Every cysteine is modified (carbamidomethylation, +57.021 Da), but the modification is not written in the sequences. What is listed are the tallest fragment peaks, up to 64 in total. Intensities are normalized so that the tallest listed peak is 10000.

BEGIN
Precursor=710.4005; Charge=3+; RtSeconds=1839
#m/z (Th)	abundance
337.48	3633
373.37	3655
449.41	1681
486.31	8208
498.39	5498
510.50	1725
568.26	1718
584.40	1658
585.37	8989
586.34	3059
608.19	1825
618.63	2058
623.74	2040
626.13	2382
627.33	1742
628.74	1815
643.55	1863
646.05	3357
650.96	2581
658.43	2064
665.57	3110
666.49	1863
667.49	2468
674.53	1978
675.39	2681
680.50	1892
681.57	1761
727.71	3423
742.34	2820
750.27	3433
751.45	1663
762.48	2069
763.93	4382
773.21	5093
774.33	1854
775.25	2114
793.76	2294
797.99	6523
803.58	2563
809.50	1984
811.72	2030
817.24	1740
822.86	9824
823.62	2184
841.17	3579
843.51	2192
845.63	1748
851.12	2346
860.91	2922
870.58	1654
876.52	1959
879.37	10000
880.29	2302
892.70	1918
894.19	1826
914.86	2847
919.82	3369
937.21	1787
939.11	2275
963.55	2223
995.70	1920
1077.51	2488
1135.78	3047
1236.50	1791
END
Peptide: YGASLLHTYAGPSLLVLSTR[Label:13C(6)15N(4)]
Confidence in the match: confident, 99%
Runners-up: n/a
Molecular formula: C91[13C]6H155N21[15N]4O28
Theoretical neutral mass: 2128.1556 Da
Precursor mass error: +11.3 ppm
Intensity explained: 40%
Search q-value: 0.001
Species: Mus musculus
Order not shown by the fragments: Y1-A3, S4-H7, Y9-A10, P12-L15, S18-R20
Interpreted peaks: y3 373.37, y4 486.31, y9^2 498.39, b11^2 or y5-17 568.26, y5 585.37, y5 M+1 586.34, b13-18^2 650.96, b7 742.34, b15-18^2 763.93, b15^2 773.21, b16^2 822.86, b8 843.51, b17^2 879.37, y17^2 919.82, y9 995.70, b10 1077.51

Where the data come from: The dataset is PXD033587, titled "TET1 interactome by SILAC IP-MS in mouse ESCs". Organism: Mus musculus. Conditions of this sample: material: embryonic stem cells; silac mix: empty vector IP (light) vs Tet1 FLAG IP (heavy). Protease used: trypsin. Acquisition: CID on LTQ Orbitrap Velos. Fragments were measured at unit resolution, so match them within 0.5 m/z.